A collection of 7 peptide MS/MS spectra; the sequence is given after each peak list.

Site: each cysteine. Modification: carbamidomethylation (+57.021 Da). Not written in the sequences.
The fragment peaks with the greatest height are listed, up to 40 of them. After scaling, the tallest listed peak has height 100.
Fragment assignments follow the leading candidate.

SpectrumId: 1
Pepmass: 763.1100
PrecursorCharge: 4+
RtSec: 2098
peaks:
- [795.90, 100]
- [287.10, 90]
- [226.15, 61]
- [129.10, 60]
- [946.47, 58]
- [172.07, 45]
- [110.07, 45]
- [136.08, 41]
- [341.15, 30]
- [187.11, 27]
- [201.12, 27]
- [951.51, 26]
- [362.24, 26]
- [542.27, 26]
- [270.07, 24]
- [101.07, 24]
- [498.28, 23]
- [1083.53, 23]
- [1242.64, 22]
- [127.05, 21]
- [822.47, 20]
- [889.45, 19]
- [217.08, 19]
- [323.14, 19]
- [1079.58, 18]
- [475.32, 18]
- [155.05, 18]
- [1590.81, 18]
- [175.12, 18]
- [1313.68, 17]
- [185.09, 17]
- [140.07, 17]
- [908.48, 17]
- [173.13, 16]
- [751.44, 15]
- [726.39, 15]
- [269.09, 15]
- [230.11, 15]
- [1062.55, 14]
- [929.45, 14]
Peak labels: 110.07 = H immonium, 136.08 = Y immonium, 155.05 = b2-NH3, 172.07 = b2, 173.13 = internal-VT-CO, 175.12 = y1, 187.11 = internal-SV, 201.12 = internal-VT, 217.08 = internal-TD, 226.15 = internal-PK, 269.09 = b3-H2O, 270.07 = b3-NH3, 287.10 = b3, 498.28 = y4, 542.27 = y9++, 726.39 = y6, 795.90 = y14++, 889.45 = y7, 908.48 = y16++, 929.45 = y8-NH3, 946.47 = y8, 1083.53 = y9, 1590.81 = y14
Possible identities:
1. GNDVTDIADDGCPKPPEIAHGYVEHSVR picked at isotope +1 (probable)
Modifications: only the fixed ones
Formula: C129H198N38O46S

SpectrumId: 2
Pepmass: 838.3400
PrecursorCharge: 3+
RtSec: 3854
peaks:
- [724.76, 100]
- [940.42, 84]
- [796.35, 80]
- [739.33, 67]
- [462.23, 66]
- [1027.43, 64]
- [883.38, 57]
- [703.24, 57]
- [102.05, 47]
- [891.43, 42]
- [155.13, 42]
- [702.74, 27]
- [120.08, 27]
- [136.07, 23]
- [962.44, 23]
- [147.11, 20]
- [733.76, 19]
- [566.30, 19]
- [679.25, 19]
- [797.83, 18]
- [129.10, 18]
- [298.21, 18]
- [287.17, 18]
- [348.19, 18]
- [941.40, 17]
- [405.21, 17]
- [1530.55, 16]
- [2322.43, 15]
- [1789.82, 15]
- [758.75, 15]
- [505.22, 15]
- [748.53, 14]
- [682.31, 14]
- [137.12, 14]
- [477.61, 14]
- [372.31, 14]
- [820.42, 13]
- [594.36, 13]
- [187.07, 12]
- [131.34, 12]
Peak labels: 102.05 = E immonium, 120.08 = F immonium, 129.10 = y1-H2O, 136.07 = Y immonium, 147.11 = y1, 187.07 = internal-GE, 348.19 = y4, 405.21 = y5, 462.23 = y6, 505.22 = y13-H2O++, 682.31 = y8, 739.33 = y9, 796.35 = y10, 883.38 = y11, 940.42 = y12, 1027.43 = y13
Possible identities:
1. SGFGGESGGSYGGGEEASGSGGGYGGGSGK (probable)
Modifications: none
Formula: C101H145N31O45
Mass error: -1.2 ppm

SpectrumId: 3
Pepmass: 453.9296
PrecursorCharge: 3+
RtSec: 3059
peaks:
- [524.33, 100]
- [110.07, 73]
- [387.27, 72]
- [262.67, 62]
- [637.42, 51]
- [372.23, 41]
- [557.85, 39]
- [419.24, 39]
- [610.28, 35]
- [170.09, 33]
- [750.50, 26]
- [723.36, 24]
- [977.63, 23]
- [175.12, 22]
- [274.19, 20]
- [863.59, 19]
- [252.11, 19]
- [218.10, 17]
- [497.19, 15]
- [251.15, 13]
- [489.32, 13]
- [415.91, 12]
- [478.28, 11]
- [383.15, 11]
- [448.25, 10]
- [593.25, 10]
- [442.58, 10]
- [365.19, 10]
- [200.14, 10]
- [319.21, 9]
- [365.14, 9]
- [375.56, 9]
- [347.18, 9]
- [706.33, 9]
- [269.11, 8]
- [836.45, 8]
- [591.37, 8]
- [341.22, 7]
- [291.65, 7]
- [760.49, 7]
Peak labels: 110.07 = H immonium, 175.12 = y1, 218.10 = a2, 251.15 = internal-IH, 252.11 = internal-HN, 262.67 = y4++, 269.11 = internal-MH, 274.19 = y2, 319.21 = y5++, 341.22 = internal-NLL, 365.14 = b3-H2O, 365.19 = internal-HNL, 372.23 = y9+++, 383.15 = b3, 387.27 = y3, 415.91 = y10+++, 448.25 = parent-NH3+++, 478.28 = internal-HNLL, 489.32 = y8++, 497.19 = b4, 524.33 = y4, 557.85 = y9++, 593.25 = b5-NH3, 610.28 = b5, 637.42 = y5, 706.33 = b6-NH3, 723.36 = b6, 750.50 = y6, 836.45 = b7, 863.59 = y7, 977.63 = y8
Possible identities:
1. NMHNLLIHLVR (confident)
Modifications: none
Formula: C60H102N20O14S
Mass error: +4.7 ppm

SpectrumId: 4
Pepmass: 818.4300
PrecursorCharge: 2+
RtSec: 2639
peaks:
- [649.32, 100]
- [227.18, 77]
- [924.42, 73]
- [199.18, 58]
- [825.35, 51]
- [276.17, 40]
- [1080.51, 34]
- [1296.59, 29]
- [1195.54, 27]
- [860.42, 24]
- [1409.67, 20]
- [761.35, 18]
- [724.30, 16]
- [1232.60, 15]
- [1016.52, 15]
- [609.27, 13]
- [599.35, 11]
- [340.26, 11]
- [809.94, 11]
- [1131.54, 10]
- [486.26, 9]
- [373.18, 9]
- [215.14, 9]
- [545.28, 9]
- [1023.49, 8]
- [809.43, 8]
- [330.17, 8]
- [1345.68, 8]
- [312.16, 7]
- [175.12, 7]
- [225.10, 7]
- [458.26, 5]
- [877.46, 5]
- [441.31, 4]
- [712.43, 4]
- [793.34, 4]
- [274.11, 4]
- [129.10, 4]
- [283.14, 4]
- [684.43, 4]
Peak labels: 199.18 = a2, 227.18 = b2, 340.26 = b3, 441.31 = b4, 712.43 = b7, 724.30 = y6, 793.34 = y7-H2O, 809.43 = parent-H2O++, 924.42 = y8, 1023.49 = y9, 1080.51 = y10, 1195.54 = y11, 1296.59 = y12, 1409.67 = y13
Possible identities:
1. LIITDGVISDMTQ(+0.98)TK (probable)
Modifications: deamidation on Q13
Formula: C70H122N16O26S
Mass error: +1.1 ppm

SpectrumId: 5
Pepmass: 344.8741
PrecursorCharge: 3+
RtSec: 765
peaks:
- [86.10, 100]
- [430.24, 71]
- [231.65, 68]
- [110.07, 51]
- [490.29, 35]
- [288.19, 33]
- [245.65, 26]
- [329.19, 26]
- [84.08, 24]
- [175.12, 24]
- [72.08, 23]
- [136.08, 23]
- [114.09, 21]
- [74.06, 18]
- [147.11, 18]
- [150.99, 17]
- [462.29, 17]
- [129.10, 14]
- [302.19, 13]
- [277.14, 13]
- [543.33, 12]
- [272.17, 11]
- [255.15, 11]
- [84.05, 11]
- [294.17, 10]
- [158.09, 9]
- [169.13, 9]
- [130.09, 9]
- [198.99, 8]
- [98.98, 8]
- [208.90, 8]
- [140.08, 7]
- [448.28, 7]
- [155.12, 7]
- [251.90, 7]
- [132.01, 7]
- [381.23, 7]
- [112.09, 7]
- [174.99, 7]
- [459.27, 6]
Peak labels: 72.08 = V immonium, 74.06 = T immonium, 86.10 = L/I immonium, 110.07 = H immonium, 112.09 = R-NH3 immonium, 158.09 = y1-NH3, 175.12 = y1, 245.65 = b4++, 255.15 = y2-NH3, 272.17 = y2, 277.14 = b2-NH3, 294.17 = b2, 302.19 = b5++, 329.19 = y3, 381.23 = b7++, 430.24 = y4, 448.28 = y8++, 462.29 = a4, 490.29 = b4, 543.33 = y5
Possible identities:
1. HRPVITGPR (confident)
Modifications: none
Formula: C45H77N17O11
Mass error: +1.6 ppm

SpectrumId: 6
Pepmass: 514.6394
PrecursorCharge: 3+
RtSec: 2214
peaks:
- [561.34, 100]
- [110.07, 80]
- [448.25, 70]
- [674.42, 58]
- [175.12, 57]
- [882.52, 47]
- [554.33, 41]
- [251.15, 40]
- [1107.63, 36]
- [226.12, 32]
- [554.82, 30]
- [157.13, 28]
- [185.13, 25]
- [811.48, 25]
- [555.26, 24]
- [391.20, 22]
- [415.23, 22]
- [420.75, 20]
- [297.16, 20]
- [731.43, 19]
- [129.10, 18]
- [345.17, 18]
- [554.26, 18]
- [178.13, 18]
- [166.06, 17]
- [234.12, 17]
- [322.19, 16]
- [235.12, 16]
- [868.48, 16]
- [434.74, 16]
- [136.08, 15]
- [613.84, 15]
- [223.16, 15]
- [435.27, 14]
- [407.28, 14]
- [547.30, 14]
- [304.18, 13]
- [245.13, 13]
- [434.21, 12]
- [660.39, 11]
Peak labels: 110.07 = H immonium, 157.13 = a2, 175.12 = y1, 185.13 = b2, 223.16 = internal-IH-CO, 226.12 = internal-PQ, 235.12 = internal-HP, 245.13 = y2-NH3, 251.15 = internal-IH, 297.16 = internal-PQA, 322.19 = internal-AIH, 407.28 = a4, 434.21 = internal-HPQA, 434.74 = b8++, 435.27 = b4, 448.25 = y4, 547.30 = internal-PQAHL, 561.34 = y5, 613.84 = y11-H2O++, 660.39 = b6, 674.42 = y6, 731.43 = b7, 811.48 = y7, 868.48 = b8, 882.52 = y8, 1107.63 = y10
Possible identities:
1. LAIHPQAHLLSVSR (confident)
Modifications: none
Formula: C69H116N22O18
Mass error: +8.1 ppm

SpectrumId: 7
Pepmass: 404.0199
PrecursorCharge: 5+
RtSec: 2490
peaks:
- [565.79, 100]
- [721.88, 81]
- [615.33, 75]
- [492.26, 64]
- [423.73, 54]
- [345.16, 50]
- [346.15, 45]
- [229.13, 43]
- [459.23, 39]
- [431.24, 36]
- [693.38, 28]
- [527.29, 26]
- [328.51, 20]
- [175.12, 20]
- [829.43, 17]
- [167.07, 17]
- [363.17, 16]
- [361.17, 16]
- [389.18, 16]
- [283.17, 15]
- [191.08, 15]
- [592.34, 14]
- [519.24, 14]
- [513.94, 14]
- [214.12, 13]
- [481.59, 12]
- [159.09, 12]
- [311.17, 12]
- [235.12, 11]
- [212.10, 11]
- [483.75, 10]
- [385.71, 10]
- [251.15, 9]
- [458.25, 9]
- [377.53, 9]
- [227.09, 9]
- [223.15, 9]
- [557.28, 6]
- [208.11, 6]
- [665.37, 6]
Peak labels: 175.12 = y1, 208.11 = b2-H2O, 212.10 = internal-PGG, 214.12 = internal-GGV, 223.15 = internal-HL-CO, 235.12 = internal-PH, 251.15 = internal-HL, 311.17 = internal-PGGV, 328.51 = y8+++, 345.16 = b3-H2O, 346.15 = b3-NH3, 363.17 = b3, 377.53 = y9+++, 423.73 = y7++, 458.25 = b4-H2O, 459.23 = b4-NH3, 481.59 = y13+++, 483.75 = y8-NH3++, 492.26 = y8++, 513.94 = y14+++, 527.29 = y5, 557.28 = y9-NH3++, 565.79 = y9++, 615.33 = y10++, 693.38 = y12++, 721.88 = y13++, 829.43 = y7-NH3
Possible identities:
1. QPHLPGGVVFHYRPGPTR picked at isotope +1 (probable)
Modifications: none
Formula: C93H139N29O22

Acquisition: Origin (species): Homo sapiens. Fragmentation = HCD.